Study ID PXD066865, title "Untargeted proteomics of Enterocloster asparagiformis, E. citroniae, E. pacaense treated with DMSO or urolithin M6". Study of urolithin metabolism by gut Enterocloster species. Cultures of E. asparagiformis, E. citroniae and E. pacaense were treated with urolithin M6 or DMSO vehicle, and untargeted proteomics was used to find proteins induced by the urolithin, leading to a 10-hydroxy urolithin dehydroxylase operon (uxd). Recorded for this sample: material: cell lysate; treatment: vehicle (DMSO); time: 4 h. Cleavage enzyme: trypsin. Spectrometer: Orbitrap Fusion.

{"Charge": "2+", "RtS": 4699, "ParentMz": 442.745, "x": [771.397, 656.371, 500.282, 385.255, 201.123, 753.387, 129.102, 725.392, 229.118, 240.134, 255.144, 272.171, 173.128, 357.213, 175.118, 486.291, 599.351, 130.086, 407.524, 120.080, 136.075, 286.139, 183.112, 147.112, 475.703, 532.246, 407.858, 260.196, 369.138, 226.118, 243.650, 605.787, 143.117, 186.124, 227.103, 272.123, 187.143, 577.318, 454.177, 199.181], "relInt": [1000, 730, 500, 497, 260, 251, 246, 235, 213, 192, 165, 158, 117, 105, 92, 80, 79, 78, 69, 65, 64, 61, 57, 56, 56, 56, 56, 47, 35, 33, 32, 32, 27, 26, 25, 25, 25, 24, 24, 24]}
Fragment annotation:
m/z 175.12: y1
m/z 201.12: a2
m/z 229.12: b2
m/z 255.14: y2-NH3
m/z 272.12: int(S(fo)GV)
m/z 272.17: y2
m/z 286.14: b3
m/z 385.26: y3
m/z 500.28: y4
m/z 599.35: y5
m/z 656.37: y6
m/z 753.39: y7-H2O
m/z 771.40: y7
Putative peptide: IS(fo)GVDLPR [0.90]
PTMs: formylation on S2 | Elemental formula: C38H65N11O13 | Theoretical neutral mass: 883.4763 Da | Matched intensity: 68% | Bond coverage: 7 of 7 | Residues whose order the peaks leave open: none